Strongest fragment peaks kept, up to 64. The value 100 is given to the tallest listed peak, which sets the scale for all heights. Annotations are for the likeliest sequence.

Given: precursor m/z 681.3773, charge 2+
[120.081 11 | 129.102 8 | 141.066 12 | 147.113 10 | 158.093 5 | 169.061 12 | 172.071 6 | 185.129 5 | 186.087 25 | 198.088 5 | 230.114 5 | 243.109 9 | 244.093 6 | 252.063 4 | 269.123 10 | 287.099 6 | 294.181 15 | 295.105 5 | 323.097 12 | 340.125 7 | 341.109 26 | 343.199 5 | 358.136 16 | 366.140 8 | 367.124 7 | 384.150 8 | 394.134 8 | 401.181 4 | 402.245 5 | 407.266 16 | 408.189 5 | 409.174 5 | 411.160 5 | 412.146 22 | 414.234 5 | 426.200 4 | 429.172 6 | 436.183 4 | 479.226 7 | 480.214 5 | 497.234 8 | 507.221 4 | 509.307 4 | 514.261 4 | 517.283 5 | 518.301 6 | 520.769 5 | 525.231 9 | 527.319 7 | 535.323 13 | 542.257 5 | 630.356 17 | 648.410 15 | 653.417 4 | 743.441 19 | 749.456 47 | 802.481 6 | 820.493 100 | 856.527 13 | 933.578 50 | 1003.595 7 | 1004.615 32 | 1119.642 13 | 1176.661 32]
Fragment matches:
147.11 → y1 +K
294.18 → y2 +F
407.27 → y3 +L
535.32 → y4 +Q
648.41 → y5 +L
749.46 → y6 +T
820.49 → y7 +A
933.58 → y8 +L
1004.62 → y9 +A
1119.64 → y10 +D
1176.66 → y11 +G
186.09 → b2 +AN
243.11 → b3 +G
358.14 → b4 +D
429.17 → b5 +A
542.26 → b6 +L
129.10 → y1-18
518.30 → y4-17
802.48 → y7-18
169.06 → b2-17
340.13 → b4-18
341.11 → b4-17
411.16 → b5-18
412.15 → b5-17
525.23 → b6-17
158.09 → a2
401.18 → a5
514.26 → a6
172.07 → NG internal
185.13 → AL internal
244.09 → GDA internal
287.10 → NGD internal
343.20 → TLQ internal
414.23 → ATLQ internal
120.08 → imm(F)
Likeliest peptide: ANGDALATLQLFK
Confidence: firm, 99%
Molecular formula: C61H100N16O19
Calculated mass: 1360.7351 Da
Explained intensity: 73%
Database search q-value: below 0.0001
Source protein: DNA polymerase III, epsilon subunit (Celly_3280, F0RF80)
Organism: Cellulophaga lytica
Neutral mass: 1360.740 Da
Order taken from the database: A1-N2
Likely also present: TQTKIPGQDAFIILDNIR/3 at m/z 681.72, with b2 230.11, y3 402.25, y5 630.36, y6 743.44, y7 856.53, y8 1003.60

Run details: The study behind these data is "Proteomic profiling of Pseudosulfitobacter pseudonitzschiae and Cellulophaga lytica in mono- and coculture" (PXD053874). The study covers Cellulophaga lytica and Pseudosulfitobacter pseudonitzschiae. Cells harvested from RMAR agar plates, lysed in SDS/DTT buffer by sonication, digested using protein aggregation capture on microparticles; nano-LC (nLC1000) Orbitrap Exploris 480 data-dependent MS/MS, label-free quantification with MaxQuant. Sample conditions: material: cells from agar colonies; medium: RMAR agar (1.2% agar). Digestion: trypsin. For these measurements the instrument was Orbitrap Exploris 480 and fragmentation was done by HCD.